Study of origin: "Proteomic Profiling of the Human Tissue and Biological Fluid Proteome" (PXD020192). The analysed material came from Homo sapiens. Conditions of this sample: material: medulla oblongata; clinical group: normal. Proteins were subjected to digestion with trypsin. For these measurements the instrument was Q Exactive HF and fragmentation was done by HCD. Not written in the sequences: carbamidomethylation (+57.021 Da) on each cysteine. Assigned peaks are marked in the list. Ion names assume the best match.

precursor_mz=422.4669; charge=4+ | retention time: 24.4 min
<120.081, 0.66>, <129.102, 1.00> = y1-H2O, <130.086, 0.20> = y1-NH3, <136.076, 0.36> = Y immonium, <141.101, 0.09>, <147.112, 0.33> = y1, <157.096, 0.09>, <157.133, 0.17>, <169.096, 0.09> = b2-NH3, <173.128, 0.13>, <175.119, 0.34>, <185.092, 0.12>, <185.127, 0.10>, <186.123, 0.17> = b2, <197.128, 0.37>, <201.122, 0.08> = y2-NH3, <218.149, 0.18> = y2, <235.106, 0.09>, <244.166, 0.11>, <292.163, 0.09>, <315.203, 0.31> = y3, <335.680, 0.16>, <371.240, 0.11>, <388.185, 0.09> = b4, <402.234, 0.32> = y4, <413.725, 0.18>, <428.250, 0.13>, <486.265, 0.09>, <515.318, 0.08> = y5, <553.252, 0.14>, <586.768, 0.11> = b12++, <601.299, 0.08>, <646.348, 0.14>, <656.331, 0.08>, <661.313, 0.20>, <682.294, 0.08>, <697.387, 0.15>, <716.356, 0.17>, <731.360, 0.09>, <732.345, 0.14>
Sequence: GKSDPYHATSGALSPAK, good, 90%
PTMs: none | Matched intensity: 44% | Backbone bonds with an ion: 7 of 16 | From protein: Gap junction alpha-1 protein (GJA1, P17302) | Protein positions: 242-258 | Protein's organism: Homo sapiens | Precursor neutral mass: 1685.838 Da | Order taken from the database: G1-K2, S3-D4, P5-A12